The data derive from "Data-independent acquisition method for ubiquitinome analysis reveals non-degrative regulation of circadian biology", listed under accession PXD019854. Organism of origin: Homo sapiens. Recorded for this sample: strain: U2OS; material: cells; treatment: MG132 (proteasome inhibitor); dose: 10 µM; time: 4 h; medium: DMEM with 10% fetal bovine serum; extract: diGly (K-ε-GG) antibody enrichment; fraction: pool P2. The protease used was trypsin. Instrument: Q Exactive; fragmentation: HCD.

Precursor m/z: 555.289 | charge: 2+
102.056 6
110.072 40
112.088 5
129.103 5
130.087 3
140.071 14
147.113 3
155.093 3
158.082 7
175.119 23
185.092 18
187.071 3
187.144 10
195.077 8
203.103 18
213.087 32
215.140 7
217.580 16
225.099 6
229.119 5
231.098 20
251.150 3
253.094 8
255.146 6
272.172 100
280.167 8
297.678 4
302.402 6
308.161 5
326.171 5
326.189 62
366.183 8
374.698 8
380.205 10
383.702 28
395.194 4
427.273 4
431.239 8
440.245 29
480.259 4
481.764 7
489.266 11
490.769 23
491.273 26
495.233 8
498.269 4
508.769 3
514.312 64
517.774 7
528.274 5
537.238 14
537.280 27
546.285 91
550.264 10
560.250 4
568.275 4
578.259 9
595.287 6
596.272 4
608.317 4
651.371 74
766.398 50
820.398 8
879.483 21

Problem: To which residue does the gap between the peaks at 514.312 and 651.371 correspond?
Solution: The step is 137.059; histidine (H) has residue mass 137.059 and matches it.

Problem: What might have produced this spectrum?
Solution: ETLDHK(gg)PR - 0.99

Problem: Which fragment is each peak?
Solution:
175.119	y1
272.172	y2
514.312	y3
651.371	y4
326.189	y4^2
766.398	y5
383.702	y5^2
879.483	y6
440.245	y6^2
490.769	y7^2
231.098	b2
596.272	b5
255.146	y2-NH3
374.698	y5-H2O^2
431.239	y6-H2O^2
481.764	y7-H2O^2
213.087	b2-H2O
326.171	b3-H2O
578.259	b5-H2O
820.398	b6-H2O
102.056	a1
203.103	a2
568.275	a5
546.285	parent-H2O^2
187.144	int TL-CO
215.140	int TL
225.099	int DH-CO
229.119	int LD
253.094	int DH
380.205	int HK(gg)
495.233	int DHK(gg)
608.317	int LDHK(gg)
110.072	imm H
112.088	imm R-NH3
491.273	y7^2 isotope

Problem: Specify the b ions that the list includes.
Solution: b2 and b5.